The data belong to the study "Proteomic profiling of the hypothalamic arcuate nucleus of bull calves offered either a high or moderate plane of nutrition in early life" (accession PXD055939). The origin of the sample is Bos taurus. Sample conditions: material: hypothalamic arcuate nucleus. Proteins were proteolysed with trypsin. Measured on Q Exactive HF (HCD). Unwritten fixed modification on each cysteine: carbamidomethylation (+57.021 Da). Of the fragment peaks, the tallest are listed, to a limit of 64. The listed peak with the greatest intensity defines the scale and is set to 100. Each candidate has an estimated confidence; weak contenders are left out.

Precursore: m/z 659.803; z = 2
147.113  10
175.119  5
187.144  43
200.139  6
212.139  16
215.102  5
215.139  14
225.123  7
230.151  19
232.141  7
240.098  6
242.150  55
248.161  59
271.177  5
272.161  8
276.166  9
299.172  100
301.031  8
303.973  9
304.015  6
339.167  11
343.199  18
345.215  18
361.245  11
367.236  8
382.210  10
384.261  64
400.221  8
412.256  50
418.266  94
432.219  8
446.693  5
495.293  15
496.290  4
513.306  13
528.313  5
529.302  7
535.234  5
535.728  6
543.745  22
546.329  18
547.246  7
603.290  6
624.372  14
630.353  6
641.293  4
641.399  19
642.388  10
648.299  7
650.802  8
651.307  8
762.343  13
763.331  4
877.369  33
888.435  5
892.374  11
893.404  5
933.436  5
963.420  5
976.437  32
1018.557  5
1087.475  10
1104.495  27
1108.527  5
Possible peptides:
1. VDSEEEN(deam)GIPTK: 0.95
Modified residues: deamidation on N7
Calculated mass: 1317.5936 Da
Matched intensity: 19%
Protein match: inorganic diphosphatase (PPA2, A0A3Q1LXA8)
Protein positions: 78-89
Observed mass: 1317.591 Da
Ion assignments: 147.113: y1, 248.161: y2, 345.215: y3, 630.353: y6, 888.435: y8, 1104.495: y10, 215.102: b2, 230.151: y2-H2O, 1087.475: y10-NH3, 543.745: y10-H2O++, 650.802: precursor-H2O++, 651.307: precursor-H2O++ iso1